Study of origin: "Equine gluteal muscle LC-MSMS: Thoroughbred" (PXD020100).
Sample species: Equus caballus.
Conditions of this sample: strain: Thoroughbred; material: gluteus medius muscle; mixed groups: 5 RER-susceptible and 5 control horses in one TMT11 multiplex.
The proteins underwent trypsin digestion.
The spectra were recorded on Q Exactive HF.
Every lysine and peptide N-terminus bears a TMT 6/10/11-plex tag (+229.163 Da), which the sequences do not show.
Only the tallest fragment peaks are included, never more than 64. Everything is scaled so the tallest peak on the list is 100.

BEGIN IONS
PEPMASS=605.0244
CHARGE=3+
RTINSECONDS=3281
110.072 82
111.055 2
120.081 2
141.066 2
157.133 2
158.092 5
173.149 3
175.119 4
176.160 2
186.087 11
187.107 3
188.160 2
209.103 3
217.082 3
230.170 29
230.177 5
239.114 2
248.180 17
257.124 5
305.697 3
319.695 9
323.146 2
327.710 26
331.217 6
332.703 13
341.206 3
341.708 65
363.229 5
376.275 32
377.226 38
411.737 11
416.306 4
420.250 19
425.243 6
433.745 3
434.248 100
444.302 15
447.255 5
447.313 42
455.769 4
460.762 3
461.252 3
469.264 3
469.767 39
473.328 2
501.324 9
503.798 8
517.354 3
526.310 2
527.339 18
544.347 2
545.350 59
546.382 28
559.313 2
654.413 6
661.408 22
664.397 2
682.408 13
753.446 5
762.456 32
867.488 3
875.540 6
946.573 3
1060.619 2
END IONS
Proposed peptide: TITHANALTDVAK
Confidence in the match: very high
Alternatives: none in contention
Modifications: only the fixed ones
Formula: C74[13C]8H139N19[15N]2O24
Mass error: +0.2 ppm
Backbone bonds with an ion: 12 of 12
Neutral mass: 1812.051 Da
Residues whose order the peaks leave open: none
Fragment ions: 376.28 y1; 447.31 y2; 546.38 y3; 661.41 y4; 762.46 y5; 875.54 y6; 946.57 y7; 1060.62 y8; 331.22 b1; 444.30 b2; 545.35 b3; 682.41 b4; 341.71 b4²⁺; 753.45 b5; 377.23 b5²⁺; 867.49 b6; 434.25 b6²⁺; 469.77 b7²⁺; 526.31 b8²⁺; 527.34 b3-H2O; 664.40 b4-H2O; 332.70 b4-H2O²⁺; 425.24 b6-H2O²⁺; 460.76 b7-H2O²⁺; 461.25 b7-NH3²⁺; 416.31 a2; 517.35 a3; 654.41 a4; 158.09 internal-AN-CO; 186.09 internal-AN; 209.10 internal-HA; 217.08 internal-TD; 239.11 internal-TH; 257.12 internal-ANA; 323.15 internal-HAN; 110.07 immonium H; 230.17 cleaved tag